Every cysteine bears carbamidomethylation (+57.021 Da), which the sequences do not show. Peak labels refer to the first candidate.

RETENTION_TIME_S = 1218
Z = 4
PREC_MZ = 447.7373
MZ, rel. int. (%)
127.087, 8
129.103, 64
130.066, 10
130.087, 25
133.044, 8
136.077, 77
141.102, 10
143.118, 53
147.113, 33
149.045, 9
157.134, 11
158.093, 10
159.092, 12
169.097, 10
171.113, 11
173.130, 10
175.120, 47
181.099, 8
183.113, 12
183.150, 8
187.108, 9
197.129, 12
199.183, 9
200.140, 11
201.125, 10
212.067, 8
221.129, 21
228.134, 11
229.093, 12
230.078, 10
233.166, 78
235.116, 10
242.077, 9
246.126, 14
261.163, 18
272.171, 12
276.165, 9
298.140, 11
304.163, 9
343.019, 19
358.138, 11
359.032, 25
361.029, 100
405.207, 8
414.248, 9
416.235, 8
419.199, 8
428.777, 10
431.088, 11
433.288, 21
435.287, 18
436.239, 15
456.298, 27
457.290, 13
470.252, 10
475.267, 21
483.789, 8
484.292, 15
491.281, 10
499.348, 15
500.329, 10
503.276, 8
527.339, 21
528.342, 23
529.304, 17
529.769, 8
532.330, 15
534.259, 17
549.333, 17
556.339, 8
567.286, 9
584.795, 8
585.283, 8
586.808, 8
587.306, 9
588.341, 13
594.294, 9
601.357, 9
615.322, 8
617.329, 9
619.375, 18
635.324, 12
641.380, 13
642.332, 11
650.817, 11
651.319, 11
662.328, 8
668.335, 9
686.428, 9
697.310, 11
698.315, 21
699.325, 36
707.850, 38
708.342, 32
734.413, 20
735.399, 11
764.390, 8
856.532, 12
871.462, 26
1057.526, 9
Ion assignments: y1-H2O = 129.10, y1-NH3 = 130.09, y1 = 147.11, imm. W = 159.09, a2 = 233.17, b2 = 261.16, int(NNE) = 358.14, y4 = 433.29, y8^2 = 436.24, y10-H2O^2 = 584.80, b9^2 = 585.28, y6-H2O = 601.36, y6 = 619.38, y11^2 = 650.82, y11^2 13C = 651.32, y12-NH3^2 = 699.33, y12^2 = 707.85, y7 = 734.41, y13^2 = 764.39, y8 = 871.46, y9 = 1057.53
Top candidate: IFINNEWHDSVSGK[Methyl]K
ID confidence: very likely, 85%
Mods: methylation on K14
Chemical formula: C81H122N22O24
Precursor error: +11.1 ppm
Share of listed intensity explained: 29%
Protein's organism: Homo sapiens
Measured neutral mass: 1786.920 Da
Order not fixed by the main ion series: I1-F2, N5-E6, S10-V11, S12-K14

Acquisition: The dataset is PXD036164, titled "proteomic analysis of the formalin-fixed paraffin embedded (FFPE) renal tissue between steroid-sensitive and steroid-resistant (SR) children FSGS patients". organism=Homo sapiens. Sample details: material: kidney biopsy, formalin-fixed paraffin-embedded; clinical group: focal segmental glomerulosclerosis (children). Proteolysis: trypsin. Spectra were recorded on Q Exactive HF using HCD fragmentation.